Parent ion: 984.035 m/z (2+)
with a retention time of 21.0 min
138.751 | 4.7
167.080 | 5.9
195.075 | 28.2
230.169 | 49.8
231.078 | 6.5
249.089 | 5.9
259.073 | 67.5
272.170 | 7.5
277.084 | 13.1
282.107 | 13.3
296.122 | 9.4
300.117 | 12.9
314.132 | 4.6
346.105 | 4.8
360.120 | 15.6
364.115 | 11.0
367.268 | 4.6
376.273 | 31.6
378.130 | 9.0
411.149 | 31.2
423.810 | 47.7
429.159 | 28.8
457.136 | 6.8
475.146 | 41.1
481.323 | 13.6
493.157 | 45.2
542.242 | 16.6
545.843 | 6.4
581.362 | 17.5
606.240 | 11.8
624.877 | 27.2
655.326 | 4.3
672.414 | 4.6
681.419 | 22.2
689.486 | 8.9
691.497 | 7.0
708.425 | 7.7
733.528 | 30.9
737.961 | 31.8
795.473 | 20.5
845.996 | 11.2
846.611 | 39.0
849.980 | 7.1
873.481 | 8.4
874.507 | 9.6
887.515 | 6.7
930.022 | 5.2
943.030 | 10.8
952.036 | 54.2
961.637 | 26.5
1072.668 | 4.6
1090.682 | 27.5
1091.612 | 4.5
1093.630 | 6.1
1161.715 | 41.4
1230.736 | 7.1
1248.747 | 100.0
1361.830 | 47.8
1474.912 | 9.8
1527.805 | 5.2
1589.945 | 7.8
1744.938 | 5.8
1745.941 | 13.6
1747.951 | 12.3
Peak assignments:
  376.273 y1+
  733.528 y2+
  846.611 y3+
  961.637 y4+
  1090.682 y5+
  1161.715 y6+
  581.362 y6++
  1248.747 y7+
  624.877 y7++
  1361.830 y8+
  681.419 y8++
  1474.912 y9+
  737.961 y9++
  1589.945 y10+
  795.473 y10++
  845.996 y11++
  277.084 b2+
  378.130 b3+
  493.157 b4+
  606.240 b5+
  1072.668 y5-H2O+
  1230.736 y7-H2O+
  672.414 y8-H2O++
  259.073 b2-H2O+
  314.132 b3-CH4SO+
  360.120 b3-H2O+
  429.159 b4-CH4SO+
  475.146 b4-H2O+
  542.242 b5-CH4SO+
  655.326 b6-CH4SO+
  1527.805 b12-CH4SO+
  249.089 a2+
  952.036 precursor-CH4SO++
  346.105 M(ox)TD-H2O internal
  364.115 M(ox)TD internal
  230.169 tag ion
Possible identities:
- (ac)-SM(ox)TDLLSAEDIK(tmt)K(tmt) - almost certain
Matched intensity: 74% | Backbone bonds with an ion: 11 of 12 | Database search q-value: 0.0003 | Measured neutral mass: 1966.055 Da | Residues the ladder does not order: S1-M2

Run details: The peptides result from digestion with trypsin. Fragmentation technique: HCD.